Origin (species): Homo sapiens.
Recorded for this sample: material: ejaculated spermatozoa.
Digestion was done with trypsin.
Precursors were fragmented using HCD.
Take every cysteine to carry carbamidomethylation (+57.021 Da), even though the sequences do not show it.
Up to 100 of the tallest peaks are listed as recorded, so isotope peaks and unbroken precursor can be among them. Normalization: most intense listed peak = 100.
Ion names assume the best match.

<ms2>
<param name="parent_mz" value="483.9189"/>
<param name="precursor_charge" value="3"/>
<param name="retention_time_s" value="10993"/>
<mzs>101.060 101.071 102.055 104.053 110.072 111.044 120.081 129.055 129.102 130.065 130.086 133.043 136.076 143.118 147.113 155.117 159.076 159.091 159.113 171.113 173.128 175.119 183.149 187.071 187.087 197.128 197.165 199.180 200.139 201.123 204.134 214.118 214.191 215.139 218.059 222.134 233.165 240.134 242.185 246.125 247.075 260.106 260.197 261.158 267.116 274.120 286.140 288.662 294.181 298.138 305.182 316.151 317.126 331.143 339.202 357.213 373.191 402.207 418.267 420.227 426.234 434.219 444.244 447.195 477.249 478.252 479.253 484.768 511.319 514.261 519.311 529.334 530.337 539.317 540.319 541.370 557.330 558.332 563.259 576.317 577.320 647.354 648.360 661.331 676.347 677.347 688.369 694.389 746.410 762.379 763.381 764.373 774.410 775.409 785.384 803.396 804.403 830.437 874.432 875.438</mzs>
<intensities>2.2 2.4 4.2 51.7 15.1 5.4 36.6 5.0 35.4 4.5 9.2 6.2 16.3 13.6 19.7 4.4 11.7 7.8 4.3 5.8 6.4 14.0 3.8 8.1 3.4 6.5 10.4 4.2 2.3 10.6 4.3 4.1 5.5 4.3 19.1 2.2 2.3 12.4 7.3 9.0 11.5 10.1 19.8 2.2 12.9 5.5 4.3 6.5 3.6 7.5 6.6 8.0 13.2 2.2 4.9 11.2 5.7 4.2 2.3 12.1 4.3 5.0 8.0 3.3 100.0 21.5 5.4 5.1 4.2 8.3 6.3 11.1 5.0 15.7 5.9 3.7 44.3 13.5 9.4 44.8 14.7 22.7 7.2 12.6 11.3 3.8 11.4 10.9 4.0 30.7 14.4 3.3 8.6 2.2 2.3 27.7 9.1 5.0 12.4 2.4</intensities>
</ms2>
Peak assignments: y1 at 147.11 | y2 at 260.20 | y3 at 420.23 | y4 at 477.25 | y5 at 576.32 | y5++ at 288.66 | y6 at 647.35 | y7 at 762.38 | y12++ at 661.33 | b2 at 242.19 | b3 at 357.21 | b4 at 444.24 | b5 at 557.33 | b6 at 688.37 | b7 at 803.40 | b8 at 874.43 | y1-H2O at 129.10 | y1-NH3 at 130.09 | b3-H2O at 339.20 | b4-H2O at 426.23 | b5-H2O at 539.32 | b7-H2O at 785.38 | a2 at 214.19 | a5 at 529.33 | internal AV-CO at 143.12 | internal N(+0.98)A-CO at 159.08 | internal AV at 171.11 | internal SL-CO at 173.13 | internal N(+0.98)A at 187.07 | internal SL at 201.12 | internal GC at 218.06 | internal CL-CO at 246.13 | internal MN(+0.98) at 247.08 | internal CL at 274.12 | internal N(+0.98)AV at 286.14 | internal IDS-H2O at 298.14 | internal IDS at 316.15 | internal VGC at 317.13 | internal GCL at 331.14 | Imm-M at 104.05 | Imm-C(cam) at 133.04 | y4 isotope at 478.25 | y4 2nd isotope at 479.25 | a5 isotope at 530.34 | b5-H2O isotope at 540.32 | b5 isotope at 558.33 | y5 isotope at 577.32 | y6 isotope at 648.36 | y7 isotope at 763.38 | b7 isotope at 804.40 | b8 isotope at 875.44
Likeliest peptide: KIDSLMN(+0.98)AVGCLK, 99%
Precursor error: -1.3 ppm | Matched intensity: 70% | Cleavages seen: 12 of 12 | Organism: Homo sapiens | Precursor neutral mass: 1448.735 Da